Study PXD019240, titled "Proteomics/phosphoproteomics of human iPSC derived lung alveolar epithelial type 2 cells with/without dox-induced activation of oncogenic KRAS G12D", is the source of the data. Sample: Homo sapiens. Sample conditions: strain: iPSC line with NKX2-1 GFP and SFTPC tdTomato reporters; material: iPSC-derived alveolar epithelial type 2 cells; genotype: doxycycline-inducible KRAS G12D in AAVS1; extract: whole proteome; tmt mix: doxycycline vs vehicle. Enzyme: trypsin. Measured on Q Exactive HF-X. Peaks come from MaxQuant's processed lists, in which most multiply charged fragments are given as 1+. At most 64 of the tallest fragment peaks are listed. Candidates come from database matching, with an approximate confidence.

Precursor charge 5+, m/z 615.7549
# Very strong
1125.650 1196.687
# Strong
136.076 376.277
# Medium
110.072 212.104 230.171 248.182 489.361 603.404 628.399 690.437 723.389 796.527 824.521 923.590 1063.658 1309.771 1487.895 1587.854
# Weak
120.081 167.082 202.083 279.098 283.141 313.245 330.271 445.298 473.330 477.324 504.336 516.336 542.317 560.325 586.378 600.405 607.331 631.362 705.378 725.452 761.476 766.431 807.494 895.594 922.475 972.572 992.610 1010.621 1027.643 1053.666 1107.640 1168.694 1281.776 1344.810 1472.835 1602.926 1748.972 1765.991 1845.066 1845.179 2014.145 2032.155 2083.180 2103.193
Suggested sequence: [+229.1629]-RLEPVVSDAIYDSK[+229.1629]APNASNLK[+229.1629]
Assignment confidence: high
PTMs: a TMT 6/10/11-plex tag on the N-terminus, a TMT 6/10/11-plex tag on K14 and a TMT 6/10/11-plex tag on K22
Theoretical neutral mass: 3073.7380 Da
Mass error: +0.0 ppm
Explained intensity: 88%
Cleavages seen: 17 of 21
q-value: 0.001
Observed mass: 3073.738 Da
Residues whose order the peaks leave open: R1-E3, S13-K14, P16-N17
Peak labels:
immonium Y	136.076
internal SN	202.083
internal PN	212.104
tag ion	230.171
internal YD	279.098
internal APN	283.141
y1	376.277
internal SK[+229.1629]	445.298
y2	489.361
internal SK[+229.1629]A	516.336
internal DSK[+229.1629]-18	542.317
internal DSK[+229.1629]	560.325
y3-17	586.378
a3	600.405
y3	603.404
b3	628.399
internal DSK[+229.1629]A	631.362
y4	690.437
internal YDSK[+229.1629]	723.389
b4	725.452
y5	761.476
a5	796.527
b5-17	807.494
b5	824.521
a6	895.594
b6	923.590
y7	972.572
b7-18	992.610
b7	1010.621
b8-18	1107.640
b8	1125.650
a9	1168.694
b9	1196.687
a10	1281.776
b10	1309.771
b11	1472.835
y10	1487.895
b12	1587.854
y11	1602.926
y12-17	1748.972
y12	1765.991
b14-18	2014.145
b14	2032.155
b15	2103.193